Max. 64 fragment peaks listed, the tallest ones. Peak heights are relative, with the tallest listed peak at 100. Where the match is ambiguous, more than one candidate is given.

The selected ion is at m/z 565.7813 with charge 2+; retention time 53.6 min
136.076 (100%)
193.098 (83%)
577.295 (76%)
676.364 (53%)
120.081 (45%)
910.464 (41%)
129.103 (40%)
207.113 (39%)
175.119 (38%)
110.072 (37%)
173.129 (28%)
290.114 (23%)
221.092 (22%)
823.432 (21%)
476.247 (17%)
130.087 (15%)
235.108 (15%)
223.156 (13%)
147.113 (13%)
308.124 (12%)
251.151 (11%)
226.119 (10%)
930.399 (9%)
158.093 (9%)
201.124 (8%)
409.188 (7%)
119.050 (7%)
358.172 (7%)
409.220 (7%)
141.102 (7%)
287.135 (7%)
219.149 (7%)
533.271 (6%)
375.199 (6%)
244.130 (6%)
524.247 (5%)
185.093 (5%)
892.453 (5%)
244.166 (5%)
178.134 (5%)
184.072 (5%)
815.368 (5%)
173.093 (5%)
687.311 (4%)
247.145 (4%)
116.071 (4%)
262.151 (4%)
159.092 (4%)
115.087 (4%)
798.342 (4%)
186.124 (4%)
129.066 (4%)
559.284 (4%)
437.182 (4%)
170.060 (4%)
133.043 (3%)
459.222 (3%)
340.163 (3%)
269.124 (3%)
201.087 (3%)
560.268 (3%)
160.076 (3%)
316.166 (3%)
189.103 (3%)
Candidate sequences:
1) GYSFVTTAER: very high, 99%
Modifications: none
Molecular formula: C50H75N13O17
Precursor error: +6.8 ppm
Explained intensity: 72%
Bond coverage: 7 of 9
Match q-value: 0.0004
Observed mass: 1129.548 Da
Residues the ladder does not order: G1-Y2, A8-E9
Peak labels:
136.076 (100%) immonium Y
193.098 (83%) a2
577.295 (76%) y5
676.364 (53%) y6
120.081 (45%) immonium F
910.464 (41%) y8
129.103 (40%) unknown
207.113 (39%) int SF-CO
175.119 (38%) y1
110.072 (37%) unknown
173.129 (28%) int VT-CO
290.114 (23%) b3-H2O
221.092 (22%) b2
823.432 (21%) y7
476.247 (17%) y4
130.087 (15%) unknown
235.108 (15%) int SF
223.156 (13%) unknown
147.113 (13%) unknown
308.124 (12%) b3
251.151 (11%) unknown
226.119 (10%) unknown
930.399 (9%) unknown
158.093 (9%) y1-NH3
201.124 (8%) int VT
409.188 (7%) unknown
119.050 (7%) unknown
358.172 (7%) y3-NH3
409.220 (7%) unknown
141.102 (7%) unknown
287.135 (7%) y2-NH3
219.149 (7%) int FV-CO
533.271 (6%) unknown
375.199 (6%) y3
244.130 (6%) unknown
524.247 (5%) unknown
185.093 (5%) unknown
892.453 (5%) y8-H2O
244.166 (5%) unknown
178.134 (5%) unknown
184.072 (5%) unknown
815.368 (5%) unknown
173.093 (5%) int TA
687.311 (4%) unknown
247.145 (4%) int FV
116.071 (4%) unknown
262.151 (4%) unknown
159.092 (4%) unknown
115.087 (4%) unknown
798.342 (4%) unknown
186.124 (4%) unknown
129.066 (4%) unknown
559.284 (4%) y5-H2O
437.182 (4%) b4-H2O
170.060 (4%) unknown
133.043 (3%) unknown
459.222 (3%) y4-NH3
340.163 (3%) unknown
269.124 (3%) unknown
201.087 (3%) int AE
560.268 (3%) y5-NH3
160.076 (3%) unknown
316.166 (3%) unknown
189.103 (3%) unknown

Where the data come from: The biological material was derived from Mus musculus. Conditions of this sample: strain: C57BL/6J; material: isolated lung alveolar type 2 cells; genotype: wild type (WT/CreERT). Proteins were cut into peptides with trypsin. Spectra were acquired by HCD fragmentation; the instrument was Q Exactive HF.